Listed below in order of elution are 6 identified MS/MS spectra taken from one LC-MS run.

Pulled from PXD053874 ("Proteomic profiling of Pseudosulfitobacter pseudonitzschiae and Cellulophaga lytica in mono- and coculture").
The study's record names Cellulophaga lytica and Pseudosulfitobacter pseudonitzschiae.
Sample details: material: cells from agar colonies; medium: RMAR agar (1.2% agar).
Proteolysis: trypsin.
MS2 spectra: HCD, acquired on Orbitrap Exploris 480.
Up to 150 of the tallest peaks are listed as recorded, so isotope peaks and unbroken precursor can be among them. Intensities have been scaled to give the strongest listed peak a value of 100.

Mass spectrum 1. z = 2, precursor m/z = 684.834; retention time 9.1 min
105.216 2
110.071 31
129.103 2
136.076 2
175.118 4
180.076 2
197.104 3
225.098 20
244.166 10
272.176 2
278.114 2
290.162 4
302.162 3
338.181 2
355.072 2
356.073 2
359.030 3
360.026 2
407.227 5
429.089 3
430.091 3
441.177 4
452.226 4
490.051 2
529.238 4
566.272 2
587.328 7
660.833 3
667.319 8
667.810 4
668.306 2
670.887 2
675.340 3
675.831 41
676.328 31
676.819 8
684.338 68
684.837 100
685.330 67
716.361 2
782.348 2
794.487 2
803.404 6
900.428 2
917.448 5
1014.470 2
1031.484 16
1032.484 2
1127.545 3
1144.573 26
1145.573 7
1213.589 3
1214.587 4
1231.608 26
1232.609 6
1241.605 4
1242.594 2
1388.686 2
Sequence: HSLNNSEANINR [0.99]
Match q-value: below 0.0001
Measured neutral mass: 1367.653 Da
Peak labels:
- 175.118: y1
- 587.328: y5
- 716.361: y6
- 803.404: y7
- 917.448: y8
- 1031.484: y9
- 1144.573: y10
- 1231.608: y11
- 225.098: b2
- 338.181: b3
- 452.226: b4
- 566.272: b5
- 782.348: b7
- 900.428: y8-NH3
- 1014.470: y9-NH3
- 1127.545: y10-NH3
- 1213.589: y11-H2O
- 1214.587: y11-NH3
- 197.104: a2
- 675.831: prec-H2O^2
- 684.837: prec^2
- 110.071: immonium H
- 676.328: prec-H2O^2 M+1
- 1032.484: y9 M+1
- 1145.573: y10 M+1
- 1232.609: y11 M+1

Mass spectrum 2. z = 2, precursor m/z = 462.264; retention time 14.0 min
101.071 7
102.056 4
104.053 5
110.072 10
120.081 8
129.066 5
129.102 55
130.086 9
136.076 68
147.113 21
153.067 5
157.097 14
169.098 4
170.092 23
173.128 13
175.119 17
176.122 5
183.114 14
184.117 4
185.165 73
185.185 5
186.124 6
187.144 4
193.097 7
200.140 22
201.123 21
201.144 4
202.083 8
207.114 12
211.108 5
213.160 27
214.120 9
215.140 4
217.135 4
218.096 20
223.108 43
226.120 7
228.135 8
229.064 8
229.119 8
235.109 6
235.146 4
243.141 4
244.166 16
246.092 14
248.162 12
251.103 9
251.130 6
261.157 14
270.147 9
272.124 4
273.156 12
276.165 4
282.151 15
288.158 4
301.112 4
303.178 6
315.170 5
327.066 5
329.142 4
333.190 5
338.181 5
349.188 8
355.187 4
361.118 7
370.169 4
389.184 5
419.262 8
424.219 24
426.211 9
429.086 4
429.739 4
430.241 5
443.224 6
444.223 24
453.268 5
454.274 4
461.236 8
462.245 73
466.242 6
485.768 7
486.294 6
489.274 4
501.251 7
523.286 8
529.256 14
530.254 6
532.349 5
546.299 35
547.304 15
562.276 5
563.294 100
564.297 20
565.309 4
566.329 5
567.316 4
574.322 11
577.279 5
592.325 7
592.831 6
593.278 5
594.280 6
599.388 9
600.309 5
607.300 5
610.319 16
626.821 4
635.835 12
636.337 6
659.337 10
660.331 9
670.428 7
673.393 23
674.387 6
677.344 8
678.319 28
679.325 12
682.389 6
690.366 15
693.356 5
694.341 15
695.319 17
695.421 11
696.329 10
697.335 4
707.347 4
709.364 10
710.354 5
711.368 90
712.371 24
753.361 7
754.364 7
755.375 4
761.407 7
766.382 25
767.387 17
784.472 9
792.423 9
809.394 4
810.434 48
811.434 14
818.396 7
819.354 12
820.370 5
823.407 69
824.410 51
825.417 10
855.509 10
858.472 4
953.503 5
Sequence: IVTSVYNK [0.99]
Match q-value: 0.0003
Measured neutral mass: 922.513 Da
Peak labels:
- 147.113: y1
- 261.157: y2
- 424.219: y3
- 523.286: y4
- 610.319: y5
- 711.368: y6
- 810.434: y7
- 213.160: b2
- 129.102: y1-H2O
- 130.086: y1-NH3
- 693.356: y6-H2O
- 694.341: y6-NH3
- 792.423: y7-H2O
- 185.165: a2
- 270.147: internal VTS-H2O
- 288.158: internal VTS
- 136.076: immonium Y
- 712.371: y6 M+1
- 811.434: y7 M+1

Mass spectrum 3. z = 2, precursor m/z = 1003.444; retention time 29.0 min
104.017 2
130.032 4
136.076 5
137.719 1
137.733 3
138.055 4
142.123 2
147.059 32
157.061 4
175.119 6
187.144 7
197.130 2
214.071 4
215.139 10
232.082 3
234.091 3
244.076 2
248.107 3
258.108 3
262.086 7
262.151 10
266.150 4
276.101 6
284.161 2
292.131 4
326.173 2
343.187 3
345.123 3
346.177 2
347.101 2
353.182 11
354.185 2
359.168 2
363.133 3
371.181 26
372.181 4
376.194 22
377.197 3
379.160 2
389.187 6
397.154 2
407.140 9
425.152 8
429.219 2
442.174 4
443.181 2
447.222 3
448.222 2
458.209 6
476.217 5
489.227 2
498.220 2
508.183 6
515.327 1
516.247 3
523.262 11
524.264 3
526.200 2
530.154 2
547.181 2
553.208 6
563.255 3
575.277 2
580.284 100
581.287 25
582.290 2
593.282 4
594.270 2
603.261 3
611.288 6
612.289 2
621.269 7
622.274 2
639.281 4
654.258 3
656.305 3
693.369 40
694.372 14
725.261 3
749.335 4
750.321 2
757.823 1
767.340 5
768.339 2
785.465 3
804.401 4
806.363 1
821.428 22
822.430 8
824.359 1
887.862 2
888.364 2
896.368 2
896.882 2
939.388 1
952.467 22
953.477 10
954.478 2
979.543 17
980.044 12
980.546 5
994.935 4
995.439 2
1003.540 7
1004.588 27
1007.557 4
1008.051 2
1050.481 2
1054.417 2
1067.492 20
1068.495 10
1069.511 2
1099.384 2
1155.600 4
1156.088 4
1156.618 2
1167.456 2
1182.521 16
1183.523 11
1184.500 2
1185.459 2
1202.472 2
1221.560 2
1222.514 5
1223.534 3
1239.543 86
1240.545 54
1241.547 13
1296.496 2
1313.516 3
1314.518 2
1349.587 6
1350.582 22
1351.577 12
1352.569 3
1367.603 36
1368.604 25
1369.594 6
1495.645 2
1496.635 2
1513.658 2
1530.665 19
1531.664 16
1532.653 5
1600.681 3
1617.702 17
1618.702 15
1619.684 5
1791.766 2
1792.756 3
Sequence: LTC[+71.0371]SYQGDDMQIGFNSR [0.90]
Measured neutral mass: 2004.873 Da
Peak labels:
- 175.119: y1
- 262.151: y2
- 376.194: y3
- 523.262: y4
- 580.284: y5
- 693.369: y6
- 821.428: y7
- 952.467: y8
- 1067.492: y9
- 1182.521: y10
- 1239.543: y11
- 1367.603: y12
- 1530.665: y13
- 1617.702: y14
- 896.368: y15^2
- 215.139: b2
- 389.187: b3
- 476.217: b4
- 639.281: b5
- 767.340: b6
- 824.359: b7
- 939.388: b8
- 1054.417: b9
- 1185.459: b10
- 1313.516: b11
- 359.168: y3-NH3
- 563.255: y5-NH3
- 804.401: y7-NH3
- 1222.514: y11-NH3
- 1349.587: y12-H2O
- 1350.582: y12-NH3
- 1600.681: y14-NH3
- 887.862: y15-NH3^2
- 197.130: b2-H2O
- 458.209: b4-H2O
- 621.269: b5-H2O
- 749.335: b6-H2O
- 1167.456: b10-H2O
- 1296.496: b11-NH3
- 187.144: a2
- 448.222: a4
- 611.288: a5
- 994.935: prec-NH3^2
- 234.091: internal C[+71.0371]S-CO
- 244.076: internal C[+71.0371]S-H2O
- 248.107: internal TC[+71.0371]-CO
- 262.086: internal C[+71.0371]S
- 276.101: internal TC[+71.0371]
- 292.131: internal YQ
- 345.123: internal TC[+71.0371]S-H2O
- 363.133: internal TC[+71.0371]S
- 379.160: internal SYQ
- 407.140: internal C[+71.0371]SY-H2O
- 425.152: internal C[+71.0371]SY
- 526.200: internal TC[+71.0371]SY
- 553.208: internal C[+71.0371]SYQ
- 136.076: immonium Y
- 377.197: y3 M+1
- 524.264: y4 M+1
- 581.287: y5 M+1
- 582.290: y5 M+2
- 612.289: a5 M+1
- 622.274: b5-H2O M+1
- 694.372: y6 M+1
- 768.339: b6 M+1
- 822.430: y7 M+1
- 888.364: y15-NH3^2 M+1
- 953.477: y8 M+1
- 954.478: y8 M+2
- 995.439: prec-NH3^2 M+1
- 1068.495: y9 M+1
- 1183.523: y10 M+1
- 1240.545: y11 M+1
- 1241.547: y11 M+2
- 1314.518: b11 M+1
- 1351.577: y12-NH3 M+1
- 1352.569: y12-NH3 M+2
- 1368.604: y12 M+1
- 1531.664: y13 M+1
- 1618.702: y14 M+1

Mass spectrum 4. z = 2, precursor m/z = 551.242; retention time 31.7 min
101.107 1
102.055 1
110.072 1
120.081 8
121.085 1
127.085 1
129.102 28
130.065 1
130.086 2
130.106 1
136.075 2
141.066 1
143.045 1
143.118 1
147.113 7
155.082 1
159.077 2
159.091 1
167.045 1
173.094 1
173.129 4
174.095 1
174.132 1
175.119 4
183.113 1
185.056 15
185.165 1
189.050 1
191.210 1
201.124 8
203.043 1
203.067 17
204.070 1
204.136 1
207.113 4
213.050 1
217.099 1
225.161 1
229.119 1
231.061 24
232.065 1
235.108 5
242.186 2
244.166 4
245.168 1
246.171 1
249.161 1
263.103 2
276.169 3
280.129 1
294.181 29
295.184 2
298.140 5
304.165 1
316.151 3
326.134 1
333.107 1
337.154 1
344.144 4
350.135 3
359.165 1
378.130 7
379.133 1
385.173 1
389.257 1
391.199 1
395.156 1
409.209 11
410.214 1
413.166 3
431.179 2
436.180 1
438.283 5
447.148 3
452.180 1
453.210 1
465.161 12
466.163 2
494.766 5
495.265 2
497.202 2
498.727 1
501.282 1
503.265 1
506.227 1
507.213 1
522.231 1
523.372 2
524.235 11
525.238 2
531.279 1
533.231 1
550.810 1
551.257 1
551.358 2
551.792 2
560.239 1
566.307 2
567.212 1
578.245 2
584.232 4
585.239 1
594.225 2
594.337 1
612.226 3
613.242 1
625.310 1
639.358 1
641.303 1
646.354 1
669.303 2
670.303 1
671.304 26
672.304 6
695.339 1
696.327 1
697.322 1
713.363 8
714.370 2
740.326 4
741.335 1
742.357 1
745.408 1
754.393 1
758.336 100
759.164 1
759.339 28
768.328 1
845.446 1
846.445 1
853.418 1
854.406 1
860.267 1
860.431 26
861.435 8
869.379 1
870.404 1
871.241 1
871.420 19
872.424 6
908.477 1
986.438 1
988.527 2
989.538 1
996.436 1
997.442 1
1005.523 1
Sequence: DDISFDDFK [0.99]
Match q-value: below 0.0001
Measured neutral mass: 1100.469 Da
Peak labels:
- 147.113: y1
- 294.181: y2
- 409.209: y3
- 524.235: y4
- 671.304: y5
- 758.336: y6
- 871.420: y7
- 986.438: y8
- 231.061: b2
- 344.144: b3
- 431.179: b4
- 578.245: b5
- 129.102: y1-H2O
- 130.086: y1-NH3
- 276.169: y2-H2O
- 391.199: y3-H2O
- 506.227: y4-H2O
- 507.213: y4-NH3
- 740.326: y6-H2O
- 213.050: b2-H2O
- 326.134: b3-H2O
- 413.166: b4-H2O
- 560.239: b5-H2O
- 203.067: a2
- 316.151: a3
- 173.129: internal IS-CO
- 183.113: internal IS-H2O
- 201.124: internal IS
- 207.113: internal SF-CO
- 217.099: internal SF-H2O
- 229.119: internal DI
- 235.108: internal SF
- 263.103: internal FD
- 350.135: internal SFD
- 378.130: internal FDD
- 465.161: internal SFDD
- 101.107: immonium K
- 120.081: immonium F
- 121.085: immonium F M+1
- 130.106: y1-H2O M+1
- 174.132: internal IS-CO M+1
- 204.070: a2 M+1
- 232.065: b2 M+1
- 295.184: y2 M+1
- 379.133: internal FDD M+1
- 410.214: y3 M+1
- 466.163: internal SFDD M+1
- 525.238: y4 M+1
- 672.304: y5 M+1
- 741.335: y6-H2O M+1
- 759.339: y6 M+1
- 872.424: y7 M+1

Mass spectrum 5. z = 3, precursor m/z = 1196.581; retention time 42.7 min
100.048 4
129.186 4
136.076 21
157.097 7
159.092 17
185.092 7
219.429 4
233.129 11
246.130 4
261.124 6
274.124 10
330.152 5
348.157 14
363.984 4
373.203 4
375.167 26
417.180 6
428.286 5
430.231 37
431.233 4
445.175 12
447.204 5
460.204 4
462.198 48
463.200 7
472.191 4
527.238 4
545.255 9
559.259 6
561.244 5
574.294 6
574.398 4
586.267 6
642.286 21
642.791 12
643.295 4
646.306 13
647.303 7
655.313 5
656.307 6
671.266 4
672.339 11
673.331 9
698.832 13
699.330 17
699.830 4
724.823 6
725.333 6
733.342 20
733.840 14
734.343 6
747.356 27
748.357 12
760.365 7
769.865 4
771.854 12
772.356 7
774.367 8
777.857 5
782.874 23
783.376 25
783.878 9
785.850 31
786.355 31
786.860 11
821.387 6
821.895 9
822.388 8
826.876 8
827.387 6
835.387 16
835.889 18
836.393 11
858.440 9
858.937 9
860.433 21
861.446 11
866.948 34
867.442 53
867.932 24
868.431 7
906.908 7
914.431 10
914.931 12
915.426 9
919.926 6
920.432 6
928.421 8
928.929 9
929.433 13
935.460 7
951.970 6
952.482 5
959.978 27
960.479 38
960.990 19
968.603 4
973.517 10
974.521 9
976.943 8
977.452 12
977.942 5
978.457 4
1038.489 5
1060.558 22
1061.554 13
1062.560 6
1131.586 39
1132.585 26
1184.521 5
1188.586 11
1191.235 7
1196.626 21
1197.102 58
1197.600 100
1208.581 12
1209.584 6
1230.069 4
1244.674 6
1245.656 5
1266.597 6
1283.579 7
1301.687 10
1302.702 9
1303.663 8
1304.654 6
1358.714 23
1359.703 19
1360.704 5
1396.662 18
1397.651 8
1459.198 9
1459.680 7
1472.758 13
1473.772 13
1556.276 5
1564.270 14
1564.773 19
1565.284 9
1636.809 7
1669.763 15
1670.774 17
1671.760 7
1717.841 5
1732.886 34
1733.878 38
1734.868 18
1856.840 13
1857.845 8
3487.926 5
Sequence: SPYNPISNSGHEIC[+71.0371]VWPYNGGIASLITTDGPEK [0.90]
Measured neutral mass: 3586.721 Da
Peak labels:
- 373.203: y3
- 430.231: y4
- 545.255: y5
- 646.306: y6
- 747.356: y7
- 860.433: y8
- 973.517: y9
- 1060.558: y10
- 1131.586: y11
- 1244.674: y12
- 1301.687: y13
- 1358.714: y14
- 1472.758: y15
- 1732.886: y17
- 866.948: y17^2
- 959.978: y18^2
- 185.092: b2
- 348.157: b3
- 462.198: b4
- 559.259: b5
- 672.339: b6
- 1283.579: b12
- 642.286: b12^2
- 1396.662: b13
- 698.832: b13^2
- 785.850: b14^2
- 1669.763: b15
- 835.387: b15^2
- 928.421: b16^2
- 976.943: b17^2
- 527.238: y5-H2O
- 858.440: y17-NH3^2
- 1208.581: y22-H2O^2
- 445.175: b4-NH3
- 655.313: b6-NH3
- 826.876: b15-NH3^2
- 919.926: b16-NH3^2
- 157.097: a2
- 233.129: internal PY-CO
- 261.124: internal PY
- 274.124: internal C[+71.0371]V
- 375.167: internal PYN
- 417.180: internal EIC[+71.0371]
- 447.204: internal WPY
- 460.204: internal C[+71.0371]VW
- 561.244: internal WPYN
- 136.076: immonium Y
- 159.092: immonium W
- 431.233: y4 M+1
- 463.200: b4 M+1
- 642.791: b12^2 M+1
- 643.295: b12^2 M+2
- 647.303: y6 M+1
- 699.330: b13^2 M+1
- 699.830: b13^2 M+2
- 748.357: y7 M+1
- 786.355: b14^2 M+1
- 786.860: b14^2 M+2
- 835.889: b15^2 M+1
- 836.393: b15^2 M+2
- 858.937: y17-NH3^2 M+1
- 920.432: b16-NH3^2 M+1
- 928.929: b16^2 M+1
- 929.433: b16^2 M+2
- 960.479: y18^2 M+1
- 960.990: y18^2 M+2
- 974.521: y9 M+1
- 977.452: b17^2 M+1
- 1061.554: y10 M+1
- 1062.560: y10 M+2
- 1132.585: y11 M+1
- 1473.772: y15 M+1
- 1670.774: b15 M+1
- 1733.878: y17 M+1
- 1734.868: y17 M+2

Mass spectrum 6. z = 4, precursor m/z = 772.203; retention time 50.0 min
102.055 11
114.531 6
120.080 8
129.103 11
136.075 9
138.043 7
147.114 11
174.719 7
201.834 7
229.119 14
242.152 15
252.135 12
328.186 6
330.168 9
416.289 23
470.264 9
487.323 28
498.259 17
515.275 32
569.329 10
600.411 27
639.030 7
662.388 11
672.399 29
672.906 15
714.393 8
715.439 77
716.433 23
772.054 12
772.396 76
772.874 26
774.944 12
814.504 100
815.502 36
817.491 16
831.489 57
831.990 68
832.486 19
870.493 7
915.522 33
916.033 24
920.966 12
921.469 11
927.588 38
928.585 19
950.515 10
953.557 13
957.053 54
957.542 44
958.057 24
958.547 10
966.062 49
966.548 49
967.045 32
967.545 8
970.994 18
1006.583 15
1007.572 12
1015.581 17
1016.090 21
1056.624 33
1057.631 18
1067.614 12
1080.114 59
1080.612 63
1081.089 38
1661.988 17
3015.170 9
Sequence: LQKLEELVNPERVLPATVEIVDIAGLVK [0.99]
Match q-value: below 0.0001
Measured neutral mass: 3084.783 Da
Peak labels:
- 147.114: y1
- 416.289: y4
- 487.323: y5
- 600.411: y6
- 715.439: y7
- 814.504: y8
- 927.588: y9
- 1056.624: y10
- 242.152: b2
- 953.557: b8
- 1067.614: b9
- 774.944: b13^2
- 1661.988: b14
- 831.489: b14^2
- 915.522: b16^2
- 966.062: b17^2
- 1015.581: b18^2
- 1080.114: b19^2
- 129.103: y1-H2O
- 957.053: b17-H2O^2
- 957.542: b17-NH3^2
- 1006.583: b18-H2O^2
- 229.119: internal VE
- 328.186: internal IVD
- 330.168: internal TVE
- 498.259: internal PATVE
- 102.055: immonium E
- 815.502: y8 M+1
- 831.990: b14^2 M+1
- 832.486: b14^2 M+2
- 928.585: y9 M+1
- 1016.090: b18^2 M+1
- 1057.631: y10 M+1
- 1080.612: b19^2 M+1